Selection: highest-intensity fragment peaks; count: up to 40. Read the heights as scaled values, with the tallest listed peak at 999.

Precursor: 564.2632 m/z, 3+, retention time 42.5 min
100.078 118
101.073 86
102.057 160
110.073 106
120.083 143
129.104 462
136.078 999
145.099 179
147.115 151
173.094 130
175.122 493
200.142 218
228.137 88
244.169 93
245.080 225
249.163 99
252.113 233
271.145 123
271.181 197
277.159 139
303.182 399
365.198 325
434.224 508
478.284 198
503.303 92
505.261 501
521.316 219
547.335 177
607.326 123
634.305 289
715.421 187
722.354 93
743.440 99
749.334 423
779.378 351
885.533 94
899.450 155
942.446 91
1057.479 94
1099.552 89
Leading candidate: NHLIEDGYDEAMGAR
Reliability: 99%
Next best: none
Modified residues: none; Chemical formula: C70H107N21O26S; Calculated monoisotopic mass: 1689.7417 Da; Precursor error: +15.4 ppm; Matched intensity: 63%; Backbone bonds with an ion: 12 of 14; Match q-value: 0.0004
Matched peaks: 136.078 Imm-Y; 434.224 y4; 505.261 y5; 175.122 y1; 749.334 y7; 303.182 y3; 779.378 b7; 365.198 b3; 634.305 y6; 252.113 b2; 245.080 internal ED; 478.284 b4; 102.057 Imm-E; 607.326 b5; 110.073 Imm-H; 1057.479 b9; 722.354 b6; 942.446 b8

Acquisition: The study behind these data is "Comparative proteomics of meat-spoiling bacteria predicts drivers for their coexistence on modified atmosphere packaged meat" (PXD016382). Sample details: material: bacterial cells; medium: meat simulation medium; time: exponential growth phase. Proteolysis was carried out with trypsin. Instrument and fragmentation method: Q Exactive HF-X, HCD.